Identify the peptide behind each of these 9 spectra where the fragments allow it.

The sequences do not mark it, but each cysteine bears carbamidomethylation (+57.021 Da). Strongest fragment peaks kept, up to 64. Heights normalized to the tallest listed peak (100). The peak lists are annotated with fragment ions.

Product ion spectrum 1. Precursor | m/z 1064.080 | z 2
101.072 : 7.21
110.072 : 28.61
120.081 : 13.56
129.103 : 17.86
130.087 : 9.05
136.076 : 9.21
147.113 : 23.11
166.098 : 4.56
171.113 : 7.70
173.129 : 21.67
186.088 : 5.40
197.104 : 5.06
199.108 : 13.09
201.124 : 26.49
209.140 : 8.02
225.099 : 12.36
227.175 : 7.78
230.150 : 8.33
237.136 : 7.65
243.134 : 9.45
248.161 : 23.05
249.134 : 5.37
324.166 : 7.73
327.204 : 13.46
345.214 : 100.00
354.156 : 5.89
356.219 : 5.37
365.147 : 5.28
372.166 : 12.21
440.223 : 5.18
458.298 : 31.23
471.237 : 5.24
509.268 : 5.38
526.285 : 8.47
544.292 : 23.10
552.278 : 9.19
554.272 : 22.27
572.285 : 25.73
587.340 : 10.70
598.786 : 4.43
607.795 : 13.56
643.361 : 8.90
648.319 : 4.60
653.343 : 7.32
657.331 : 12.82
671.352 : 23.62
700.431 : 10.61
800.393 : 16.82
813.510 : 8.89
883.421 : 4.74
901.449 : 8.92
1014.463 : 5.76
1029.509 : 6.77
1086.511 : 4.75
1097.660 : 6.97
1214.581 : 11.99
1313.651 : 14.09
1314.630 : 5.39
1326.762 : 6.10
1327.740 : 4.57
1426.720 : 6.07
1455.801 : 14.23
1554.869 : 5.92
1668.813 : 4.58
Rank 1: no reliable match

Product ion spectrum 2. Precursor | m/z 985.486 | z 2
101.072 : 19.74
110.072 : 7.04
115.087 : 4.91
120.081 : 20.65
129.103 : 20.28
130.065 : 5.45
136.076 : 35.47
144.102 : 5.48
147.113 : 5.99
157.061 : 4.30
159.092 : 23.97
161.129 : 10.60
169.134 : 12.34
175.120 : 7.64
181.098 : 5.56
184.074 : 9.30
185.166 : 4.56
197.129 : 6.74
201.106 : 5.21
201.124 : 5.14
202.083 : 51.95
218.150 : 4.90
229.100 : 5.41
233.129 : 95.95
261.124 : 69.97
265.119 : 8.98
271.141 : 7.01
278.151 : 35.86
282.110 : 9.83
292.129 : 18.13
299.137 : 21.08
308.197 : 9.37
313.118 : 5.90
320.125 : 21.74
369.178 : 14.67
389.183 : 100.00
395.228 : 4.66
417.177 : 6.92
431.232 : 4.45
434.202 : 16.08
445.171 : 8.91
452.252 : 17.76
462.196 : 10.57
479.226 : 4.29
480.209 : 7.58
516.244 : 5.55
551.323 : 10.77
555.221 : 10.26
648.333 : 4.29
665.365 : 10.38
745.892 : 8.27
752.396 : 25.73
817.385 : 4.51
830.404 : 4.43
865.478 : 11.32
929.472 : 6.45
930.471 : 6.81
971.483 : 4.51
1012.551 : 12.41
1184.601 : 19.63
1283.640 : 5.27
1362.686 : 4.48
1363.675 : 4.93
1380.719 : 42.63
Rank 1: not identified

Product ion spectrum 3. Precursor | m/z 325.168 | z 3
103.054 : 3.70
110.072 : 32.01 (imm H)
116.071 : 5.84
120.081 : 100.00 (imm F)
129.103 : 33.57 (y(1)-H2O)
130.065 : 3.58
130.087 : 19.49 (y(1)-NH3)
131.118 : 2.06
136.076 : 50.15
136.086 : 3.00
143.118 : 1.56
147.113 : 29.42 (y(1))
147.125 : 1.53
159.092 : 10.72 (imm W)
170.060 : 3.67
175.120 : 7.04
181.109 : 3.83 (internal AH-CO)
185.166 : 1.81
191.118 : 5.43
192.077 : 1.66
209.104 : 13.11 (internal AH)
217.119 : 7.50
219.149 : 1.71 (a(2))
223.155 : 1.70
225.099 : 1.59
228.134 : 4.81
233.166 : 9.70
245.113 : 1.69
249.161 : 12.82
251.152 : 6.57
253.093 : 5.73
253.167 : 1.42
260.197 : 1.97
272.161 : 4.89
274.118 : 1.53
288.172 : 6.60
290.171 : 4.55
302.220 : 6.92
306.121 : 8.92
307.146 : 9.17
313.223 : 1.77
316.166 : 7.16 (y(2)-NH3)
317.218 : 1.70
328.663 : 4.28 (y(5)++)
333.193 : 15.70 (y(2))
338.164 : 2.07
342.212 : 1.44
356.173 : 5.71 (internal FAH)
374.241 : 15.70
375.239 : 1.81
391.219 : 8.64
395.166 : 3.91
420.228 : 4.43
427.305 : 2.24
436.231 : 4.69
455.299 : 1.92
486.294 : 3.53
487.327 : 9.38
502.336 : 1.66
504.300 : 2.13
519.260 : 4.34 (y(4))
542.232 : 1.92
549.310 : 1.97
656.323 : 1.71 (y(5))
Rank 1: VFAHADWK
Match probability: 65%
Could also be: another sequence or form 35%

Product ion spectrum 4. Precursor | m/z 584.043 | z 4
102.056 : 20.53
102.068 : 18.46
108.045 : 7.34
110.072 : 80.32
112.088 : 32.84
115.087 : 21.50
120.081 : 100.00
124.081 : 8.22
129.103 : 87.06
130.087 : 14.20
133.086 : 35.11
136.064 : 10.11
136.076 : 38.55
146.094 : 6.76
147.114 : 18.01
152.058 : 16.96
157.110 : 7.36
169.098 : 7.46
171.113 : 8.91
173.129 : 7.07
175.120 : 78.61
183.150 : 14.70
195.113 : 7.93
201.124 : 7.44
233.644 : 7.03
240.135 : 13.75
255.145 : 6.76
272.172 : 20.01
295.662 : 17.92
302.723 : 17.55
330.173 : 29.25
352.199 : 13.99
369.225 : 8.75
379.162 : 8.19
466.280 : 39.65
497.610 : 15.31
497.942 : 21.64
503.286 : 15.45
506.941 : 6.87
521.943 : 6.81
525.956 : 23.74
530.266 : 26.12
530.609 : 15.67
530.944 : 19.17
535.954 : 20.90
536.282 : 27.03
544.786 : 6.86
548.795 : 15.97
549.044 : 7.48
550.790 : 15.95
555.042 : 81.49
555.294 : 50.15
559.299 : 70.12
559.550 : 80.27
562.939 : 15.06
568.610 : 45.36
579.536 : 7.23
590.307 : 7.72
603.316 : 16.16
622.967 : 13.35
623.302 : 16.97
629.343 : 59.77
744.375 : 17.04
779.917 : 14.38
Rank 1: no confident match

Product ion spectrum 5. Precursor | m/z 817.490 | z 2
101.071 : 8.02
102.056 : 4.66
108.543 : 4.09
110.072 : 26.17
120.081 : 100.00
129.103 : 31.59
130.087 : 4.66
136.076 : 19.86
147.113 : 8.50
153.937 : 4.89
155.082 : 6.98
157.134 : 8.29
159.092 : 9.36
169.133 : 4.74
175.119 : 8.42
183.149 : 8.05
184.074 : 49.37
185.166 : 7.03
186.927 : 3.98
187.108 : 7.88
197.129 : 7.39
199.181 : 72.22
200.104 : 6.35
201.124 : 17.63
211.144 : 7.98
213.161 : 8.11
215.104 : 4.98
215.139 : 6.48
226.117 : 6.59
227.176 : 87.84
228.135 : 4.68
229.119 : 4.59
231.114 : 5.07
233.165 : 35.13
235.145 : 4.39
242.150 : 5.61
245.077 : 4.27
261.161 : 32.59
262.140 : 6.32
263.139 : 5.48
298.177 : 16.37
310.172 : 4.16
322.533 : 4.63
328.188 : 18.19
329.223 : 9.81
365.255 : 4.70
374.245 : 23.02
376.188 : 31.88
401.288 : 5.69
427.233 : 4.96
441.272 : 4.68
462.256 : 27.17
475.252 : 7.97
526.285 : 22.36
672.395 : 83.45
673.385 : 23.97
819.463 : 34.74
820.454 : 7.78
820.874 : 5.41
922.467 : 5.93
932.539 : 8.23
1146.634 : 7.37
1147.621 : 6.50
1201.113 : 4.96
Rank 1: no confident match

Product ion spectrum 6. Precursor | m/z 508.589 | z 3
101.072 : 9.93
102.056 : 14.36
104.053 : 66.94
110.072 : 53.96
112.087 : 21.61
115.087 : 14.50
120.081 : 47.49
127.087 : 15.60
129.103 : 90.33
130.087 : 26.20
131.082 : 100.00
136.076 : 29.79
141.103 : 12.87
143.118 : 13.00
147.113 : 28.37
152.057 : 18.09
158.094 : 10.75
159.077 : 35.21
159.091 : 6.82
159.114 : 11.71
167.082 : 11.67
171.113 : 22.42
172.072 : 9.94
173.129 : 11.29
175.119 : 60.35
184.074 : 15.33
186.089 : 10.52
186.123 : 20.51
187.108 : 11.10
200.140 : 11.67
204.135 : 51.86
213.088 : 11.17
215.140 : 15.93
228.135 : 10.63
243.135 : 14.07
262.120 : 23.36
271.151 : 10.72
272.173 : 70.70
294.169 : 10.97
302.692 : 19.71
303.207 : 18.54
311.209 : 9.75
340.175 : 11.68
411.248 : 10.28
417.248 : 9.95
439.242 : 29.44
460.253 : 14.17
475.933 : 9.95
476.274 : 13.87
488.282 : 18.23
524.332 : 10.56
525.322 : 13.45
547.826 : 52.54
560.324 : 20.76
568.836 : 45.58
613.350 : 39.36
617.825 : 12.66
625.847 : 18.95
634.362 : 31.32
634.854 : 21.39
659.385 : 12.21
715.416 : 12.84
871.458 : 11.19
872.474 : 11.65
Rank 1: not identified

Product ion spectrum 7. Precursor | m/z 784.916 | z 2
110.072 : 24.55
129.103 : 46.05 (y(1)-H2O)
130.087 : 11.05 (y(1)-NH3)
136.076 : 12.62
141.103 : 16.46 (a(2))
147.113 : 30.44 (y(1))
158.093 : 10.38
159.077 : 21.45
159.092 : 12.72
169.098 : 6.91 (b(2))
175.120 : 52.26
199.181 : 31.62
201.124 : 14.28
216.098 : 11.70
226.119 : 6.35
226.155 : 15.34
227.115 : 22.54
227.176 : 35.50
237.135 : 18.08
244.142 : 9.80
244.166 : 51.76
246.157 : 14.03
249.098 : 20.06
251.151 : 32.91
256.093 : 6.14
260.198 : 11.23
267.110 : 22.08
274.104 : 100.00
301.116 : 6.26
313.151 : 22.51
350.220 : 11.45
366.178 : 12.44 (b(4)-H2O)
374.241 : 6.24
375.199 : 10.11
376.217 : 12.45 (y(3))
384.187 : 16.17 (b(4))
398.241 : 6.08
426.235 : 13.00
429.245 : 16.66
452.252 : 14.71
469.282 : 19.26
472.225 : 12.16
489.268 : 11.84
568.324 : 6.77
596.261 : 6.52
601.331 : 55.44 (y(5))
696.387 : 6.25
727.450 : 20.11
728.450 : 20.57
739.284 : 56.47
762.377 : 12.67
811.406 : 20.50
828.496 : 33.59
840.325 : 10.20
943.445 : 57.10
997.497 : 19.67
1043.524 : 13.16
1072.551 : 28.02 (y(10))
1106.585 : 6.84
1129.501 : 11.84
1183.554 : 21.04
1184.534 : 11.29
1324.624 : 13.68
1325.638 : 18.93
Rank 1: APTNLPTMAAPQTQK
Match probability: 60%
Could also be: another sequence or form 40%

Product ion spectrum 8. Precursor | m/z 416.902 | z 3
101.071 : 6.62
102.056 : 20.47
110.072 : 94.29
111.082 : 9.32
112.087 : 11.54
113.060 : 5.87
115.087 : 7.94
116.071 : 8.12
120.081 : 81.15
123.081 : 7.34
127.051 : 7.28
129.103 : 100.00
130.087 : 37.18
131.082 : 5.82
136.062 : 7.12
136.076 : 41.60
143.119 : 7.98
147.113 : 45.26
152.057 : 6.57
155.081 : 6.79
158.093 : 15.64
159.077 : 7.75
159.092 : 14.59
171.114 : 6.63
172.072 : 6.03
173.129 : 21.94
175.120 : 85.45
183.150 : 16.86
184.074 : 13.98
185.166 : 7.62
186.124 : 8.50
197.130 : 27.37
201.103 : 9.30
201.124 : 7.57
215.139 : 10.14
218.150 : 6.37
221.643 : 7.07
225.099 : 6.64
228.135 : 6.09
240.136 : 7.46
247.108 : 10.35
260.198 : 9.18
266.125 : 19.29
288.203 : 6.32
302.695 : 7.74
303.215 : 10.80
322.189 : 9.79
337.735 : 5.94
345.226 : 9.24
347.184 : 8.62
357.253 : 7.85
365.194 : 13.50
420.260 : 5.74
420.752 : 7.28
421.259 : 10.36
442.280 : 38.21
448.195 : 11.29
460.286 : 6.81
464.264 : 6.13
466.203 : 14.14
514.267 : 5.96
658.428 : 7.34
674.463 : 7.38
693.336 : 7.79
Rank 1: none found

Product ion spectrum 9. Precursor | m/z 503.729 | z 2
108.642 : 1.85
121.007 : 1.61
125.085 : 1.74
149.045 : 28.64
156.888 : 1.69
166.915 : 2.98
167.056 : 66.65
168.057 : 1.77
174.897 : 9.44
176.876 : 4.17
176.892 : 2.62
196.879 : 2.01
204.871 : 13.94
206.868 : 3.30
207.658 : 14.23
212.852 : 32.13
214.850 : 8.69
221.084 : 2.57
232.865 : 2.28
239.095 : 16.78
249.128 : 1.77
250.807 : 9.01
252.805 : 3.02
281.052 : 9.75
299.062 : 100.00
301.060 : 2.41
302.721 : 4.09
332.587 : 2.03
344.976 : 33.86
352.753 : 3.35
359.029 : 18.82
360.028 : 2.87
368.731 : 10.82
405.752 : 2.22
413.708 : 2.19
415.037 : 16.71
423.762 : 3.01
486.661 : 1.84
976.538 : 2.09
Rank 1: none found

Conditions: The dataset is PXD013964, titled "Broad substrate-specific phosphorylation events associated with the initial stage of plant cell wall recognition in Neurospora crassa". The sample material stems from Neurospora crassa. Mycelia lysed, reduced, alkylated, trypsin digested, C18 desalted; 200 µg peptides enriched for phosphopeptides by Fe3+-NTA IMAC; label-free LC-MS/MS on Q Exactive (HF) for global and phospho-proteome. Digest: trypsin.